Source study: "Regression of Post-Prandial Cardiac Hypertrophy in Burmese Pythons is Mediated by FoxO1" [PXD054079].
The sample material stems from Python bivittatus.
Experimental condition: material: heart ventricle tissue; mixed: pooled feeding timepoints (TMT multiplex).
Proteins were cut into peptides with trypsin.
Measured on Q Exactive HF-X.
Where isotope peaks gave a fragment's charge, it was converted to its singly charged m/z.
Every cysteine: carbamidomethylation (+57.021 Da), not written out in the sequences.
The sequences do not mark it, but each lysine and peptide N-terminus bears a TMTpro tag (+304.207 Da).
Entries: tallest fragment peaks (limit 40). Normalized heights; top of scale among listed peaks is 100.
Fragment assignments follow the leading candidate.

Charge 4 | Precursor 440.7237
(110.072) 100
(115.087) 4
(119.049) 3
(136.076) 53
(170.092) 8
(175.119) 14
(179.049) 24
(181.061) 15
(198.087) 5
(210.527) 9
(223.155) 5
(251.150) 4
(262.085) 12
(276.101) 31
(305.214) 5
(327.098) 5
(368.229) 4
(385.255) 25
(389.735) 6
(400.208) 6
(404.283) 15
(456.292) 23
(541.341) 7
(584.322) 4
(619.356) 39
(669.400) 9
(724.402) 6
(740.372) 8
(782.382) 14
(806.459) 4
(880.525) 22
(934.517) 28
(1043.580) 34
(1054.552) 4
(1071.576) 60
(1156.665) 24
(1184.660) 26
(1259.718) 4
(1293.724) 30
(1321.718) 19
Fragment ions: imm(H) = 110.072, imm(Y) = 136.076, y1 = 179.049, internal HI-CO = 223.155, internal HI = 251.150, y2 = 276.101, cleaved tag = 305.214, b1 = 404.283, b2 = 541.341, b7-NH3 2+ = 584.322, b3 = 669.400, b4 = 806.459, b5 = 934.517, a6 = 1043.580, b6-NH3 = 1054.552, b6 = 1071.576, a7 = 1156.665, b7 = 1184.660, a8 = 1293.724, b8 = 1321.718
Suggested sequence: VHQHQHIHYPC
Reliability: confident, 99%
Runners-up: none
Molecular formula: C72[13C]7H115N23[15N]2O19S
Bonds covered: 10 of 10
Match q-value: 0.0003
Species: Python bivittatus
Measured neutral mass: 1758.866 Da
Residues the ladder does not order: none